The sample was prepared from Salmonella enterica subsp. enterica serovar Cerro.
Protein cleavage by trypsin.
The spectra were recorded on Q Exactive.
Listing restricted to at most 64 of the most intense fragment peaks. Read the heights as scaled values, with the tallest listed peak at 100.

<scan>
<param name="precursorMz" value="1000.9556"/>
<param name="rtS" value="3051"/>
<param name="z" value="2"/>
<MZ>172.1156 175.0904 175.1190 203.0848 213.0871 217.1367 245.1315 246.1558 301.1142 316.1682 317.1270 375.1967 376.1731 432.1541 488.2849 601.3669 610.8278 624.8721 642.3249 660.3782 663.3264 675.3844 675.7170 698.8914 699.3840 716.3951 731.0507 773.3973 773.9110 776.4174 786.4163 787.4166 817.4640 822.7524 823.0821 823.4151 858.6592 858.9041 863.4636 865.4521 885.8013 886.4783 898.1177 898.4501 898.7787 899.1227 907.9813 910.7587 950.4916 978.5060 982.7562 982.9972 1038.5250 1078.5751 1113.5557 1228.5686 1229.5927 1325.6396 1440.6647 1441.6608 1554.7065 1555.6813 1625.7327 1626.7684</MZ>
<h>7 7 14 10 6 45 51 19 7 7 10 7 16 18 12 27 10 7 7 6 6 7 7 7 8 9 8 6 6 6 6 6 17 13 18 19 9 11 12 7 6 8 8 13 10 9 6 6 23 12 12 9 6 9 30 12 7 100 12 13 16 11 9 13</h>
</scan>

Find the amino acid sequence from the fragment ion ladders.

Precursor m/z 1000.9556 at 2+ works out to 1999.897 Da neutral mass.

y fragments, read from the C-terminus, starting with one water and one proton (19.018):
y1 175.1190: +156.1012 = R
y2 246.1558: +71.0368 = A
y3 375.1967: +129.0409 = E
y4 488.2849: +113.0882 = L/I
y5 601.3669: +113.0820 = L/I
y6 716.3951: +115.0282 = D
y7 863.4636: +147.0685 = F
y8 950.4916: +87.0280 = S
y9 1113.5557: +163.0641 = Y
y11 1325.6396: +212.0839 = tentatively D + P, order unknown
y12 1440.6647: +115.0251 = D
y13 1554.7065: +114.0418 = N
y14 1625.7327: +71.0262 = A
From the last y ion to the whole peptide (MH+): 375.17 = a gap, left open

From a start of one proton (1.007), the b ions read from the N-terminal end:
b2 245.1315: +244.1242 = tentatively F + P, or L/I + M, order unknown
b3 376.1731: +131.0416 = M

Sequence with mass gaps: {244.1242}MAND{212.0839}YSFDLLEAR. L = Leu or Ile.

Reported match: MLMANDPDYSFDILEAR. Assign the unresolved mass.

244.1242 = ML (calculated 244.125)
212.0839 = PD (calculated 212.080)
The peptide's calculated mass is 1999.902 Da.

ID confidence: confident, 99%
Marked peaks: 175.1190 [y1]; 246.1558 [y2]; 375.1967 [y3]; 488.2849 [y4]; 601.3669 [y5]; 716.3951 [y6]; 863.4636 [y7]; 950.4916 [y8]; 1113.5557 [y9]; 1325.6396 [y11]; 663.3264 [y11++]; 1440.6647 [y12]; 1554.7065 [y13]; 1625.7327 [y14]; 245.1315 [b2]; 376.1731 [b3]; 217.1367 [a2]; 175.0904 [int MA-CO]; 203.0848 [int MA]; 213.0871 [int DP]; 301.1142 [int AND]; 316.1682 [int LMA]; 317.1270 [int MAN]; 432.1541 [int MAND]; 1441.6608 [y12 isotope]